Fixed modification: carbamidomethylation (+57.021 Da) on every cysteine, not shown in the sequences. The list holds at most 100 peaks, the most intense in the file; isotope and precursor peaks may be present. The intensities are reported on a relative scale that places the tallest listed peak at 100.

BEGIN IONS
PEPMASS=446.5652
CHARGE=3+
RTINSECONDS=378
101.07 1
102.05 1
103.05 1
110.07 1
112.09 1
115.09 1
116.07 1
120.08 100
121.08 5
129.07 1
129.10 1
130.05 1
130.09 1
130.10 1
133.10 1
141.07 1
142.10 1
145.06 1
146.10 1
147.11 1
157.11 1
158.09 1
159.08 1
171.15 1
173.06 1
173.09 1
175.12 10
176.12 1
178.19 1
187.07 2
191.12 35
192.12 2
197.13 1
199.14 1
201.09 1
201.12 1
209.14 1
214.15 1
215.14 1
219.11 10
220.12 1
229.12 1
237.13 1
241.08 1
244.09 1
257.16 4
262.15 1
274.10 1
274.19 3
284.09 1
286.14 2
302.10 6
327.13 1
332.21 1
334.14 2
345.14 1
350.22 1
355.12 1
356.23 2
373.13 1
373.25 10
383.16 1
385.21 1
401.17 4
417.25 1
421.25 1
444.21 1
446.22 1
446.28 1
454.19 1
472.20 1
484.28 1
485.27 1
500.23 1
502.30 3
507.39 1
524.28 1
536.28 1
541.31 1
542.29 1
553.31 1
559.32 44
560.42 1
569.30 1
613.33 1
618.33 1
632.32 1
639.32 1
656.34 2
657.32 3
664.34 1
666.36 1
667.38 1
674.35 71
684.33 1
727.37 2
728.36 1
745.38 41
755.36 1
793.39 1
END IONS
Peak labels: [(101.07, "Q immonium"), (102.05, "E immonium"), (110.07, "H immonium"), (112.09, "R-NH3 immonium"), (157.11, "y1-H2O"), (158.09, "y1-NH3"), (175.12, "y1"), (176.12, "y1 13C"), (209.14, "a2"), (237.13, "b2"), (286.14, "int VGE"), (417.25, "y3"), (500.23, "int EQLE"), (536.28, "b5"), (656.34, "y5-H2O"), (657.32, "y5-NH3"), (664.34, "b7"), (674.35, "y5"), (727.37, "y6-H2O"), (728.36, "y6-NH3"), (745.38, "y6"), (793.39, "b8")]
Call: HVGELGAEQLER (confidence 0.85) or none of these (confidence 0.15)
Monoisotopic mass: 1336.6735 Da; Mass error: +0.2 ppm; Share of listed intensity explained: 35%; Cleavages seen: 7 of 11; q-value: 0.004

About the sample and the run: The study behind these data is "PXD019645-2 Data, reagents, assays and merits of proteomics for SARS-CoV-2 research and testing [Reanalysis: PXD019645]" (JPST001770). Proteolytic enzyme: trypsin. Run on Orbitrap Fusion Lumos.